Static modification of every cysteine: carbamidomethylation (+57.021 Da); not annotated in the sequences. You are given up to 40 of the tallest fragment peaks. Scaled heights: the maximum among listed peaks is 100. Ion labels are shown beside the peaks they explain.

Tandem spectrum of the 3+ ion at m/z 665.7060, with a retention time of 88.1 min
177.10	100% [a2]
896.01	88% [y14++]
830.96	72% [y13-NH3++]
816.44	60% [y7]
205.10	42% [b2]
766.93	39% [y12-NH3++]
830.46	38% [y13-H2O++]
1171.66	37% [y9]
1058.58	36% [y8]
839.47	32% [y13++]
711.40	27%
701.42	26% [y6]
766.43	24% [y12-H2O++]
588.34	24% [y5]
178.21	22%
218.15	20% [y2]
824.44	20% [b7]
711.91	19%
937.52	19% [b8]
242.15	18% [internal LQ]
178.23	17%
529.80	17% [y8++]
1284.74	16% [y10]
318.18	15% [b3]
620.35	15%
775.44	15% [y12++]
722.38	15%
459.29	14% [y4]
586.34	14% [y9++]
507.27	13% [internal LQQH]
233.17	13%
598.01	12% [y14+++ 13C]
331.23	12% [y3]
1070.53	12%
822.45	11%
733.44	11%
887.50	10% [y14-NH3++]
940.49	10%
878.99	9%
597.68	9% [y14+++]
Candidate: GFLQQHILK(gg)DLEQLAK (confidence 0.99)
Calculated monoisotopic mass: 1994.0949 Da
Error: +0.6 ppm
Explained intensity: 82%
Cleavages seen: 12 of 15
From protein: E3 ubiquitin-protein ligase RNF213 (RNF213, Q63HN8)
Position in protein: 4614-4629
Organism: Homo sapiens
Precursor neutral mass: 1994.096 Da

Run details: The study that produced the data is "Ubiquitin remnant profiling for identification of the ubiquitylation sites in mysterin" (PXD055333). Organism: Homo sapiens. Sample details: strain: HEK293T; material: cells; genotype: mysterin RZ finger mutant (H4509A) overexpression; extract: K-ε-GG ubiquitin remnant peptide enrichment. Proteolysis was carried out with trypsin. These are HCD spectra acquired on Orbitrap Fusion Lumos.